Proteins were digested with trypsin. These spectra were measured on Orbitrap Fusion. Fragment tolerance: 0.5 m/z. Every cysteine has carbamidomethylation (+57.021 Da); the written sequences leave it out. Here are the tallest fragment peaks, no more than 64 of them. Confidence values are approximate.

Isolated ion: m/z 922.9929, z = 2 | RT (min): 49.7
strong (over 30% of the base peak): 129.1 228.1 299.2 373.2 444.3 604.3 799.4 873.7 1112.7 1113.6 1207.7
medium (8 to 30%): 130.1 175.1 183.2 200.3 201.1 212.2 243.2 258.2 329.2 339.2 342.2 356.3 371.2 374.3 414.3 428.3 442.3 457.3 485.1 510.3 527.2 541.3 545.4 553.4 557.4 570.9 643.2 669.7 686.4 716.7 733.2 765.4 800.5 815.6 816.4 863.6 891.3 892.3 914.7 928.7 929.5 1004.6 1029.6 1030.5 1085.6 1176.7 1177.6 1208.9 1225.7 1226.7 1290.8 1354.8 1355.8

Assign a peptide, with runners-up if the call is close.
#1 VKAQEIM(ox)TELEIAPTR, 99%

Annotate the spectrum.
{"b2+": 228.1, "y4+": 444.3, "b3+": 299.2, "y3+": 373.2, "y7+": 799.4, "y15++": 873.7, "y1+": 175.1, "y5+": 557.4, "y3-NH3+": 356.3, "y10+": 1176.7, "y9+": 1029.6, "y10+ iso1": 1177.6, "a2+": 200.3, "y6+": 686.4, "y9+ iso1": 1030.5, "b7+": 816.4, "y8+": 928.7, "y3+ iso1": 374.3, "y2-H2O+": 258.2, "y7+ iso1": 800.5}

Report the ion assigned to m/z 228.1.
m/z 228.1 is b2+: the first 2 residues (VK), charge 1+.

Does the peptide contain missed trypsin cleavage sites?
The missed-cleavage count is 1, with no cut after K2.

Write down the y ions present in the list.
y1, y3, y4, y5, y6, y7, y8, y9, y10 and y15.

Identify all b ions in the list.
b2, b3 and b7.